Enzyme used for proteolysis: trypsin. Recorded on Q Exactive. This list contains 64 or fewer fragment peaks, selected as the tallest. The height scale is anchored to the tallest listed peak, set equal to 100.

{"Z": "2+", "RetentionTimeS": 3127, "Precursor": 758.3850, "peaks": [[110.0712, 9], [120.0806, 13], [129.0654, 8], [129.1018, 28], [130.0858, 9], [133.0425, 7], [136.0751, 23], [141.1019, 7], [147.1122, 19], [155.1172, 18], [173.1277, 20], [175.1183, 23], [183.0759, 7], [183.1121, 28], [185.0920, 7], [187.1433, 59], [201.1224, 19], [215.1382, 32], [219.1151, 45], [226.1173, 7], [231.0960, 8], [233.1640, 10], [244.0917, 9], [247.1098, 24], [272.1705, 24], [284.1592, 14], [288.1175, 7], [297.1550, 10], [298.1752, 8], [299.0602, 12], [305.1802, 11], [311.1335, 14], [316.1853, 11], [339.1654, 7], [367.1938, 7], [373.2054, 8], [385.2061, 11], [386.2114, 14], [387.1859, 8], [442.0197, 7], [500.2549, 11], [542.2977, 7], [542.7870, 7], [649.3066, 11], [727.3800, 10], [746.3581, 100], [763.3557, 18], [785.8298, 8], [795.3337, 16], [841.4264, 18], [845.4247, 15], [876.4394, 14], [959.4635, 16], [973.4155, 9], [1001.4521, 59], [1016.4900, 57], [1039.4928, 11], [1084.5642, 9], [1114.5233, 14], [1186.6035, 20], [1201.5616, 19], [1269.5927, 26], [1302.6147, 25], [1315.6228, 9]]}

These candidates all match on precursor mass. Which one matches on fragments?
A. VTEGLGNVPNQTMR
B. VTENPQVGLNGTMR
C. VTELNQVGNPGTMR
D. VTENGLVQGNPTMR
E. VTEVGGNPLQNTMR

A.

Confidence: 99%
Labelled peaks: 173.1277 [a2]; 175.1183 [y1]; 183.1121 [b2-H2O]; 201.1224 [b2]; 288.1175 [TEG internal]; 387.1859 [b4]; 649.3066 [y5]; 746.3581 [y6]; 845.4247 [y7]; 959.4635 [y8]; 1016.4900 [y9]; 1186.6035 [y11]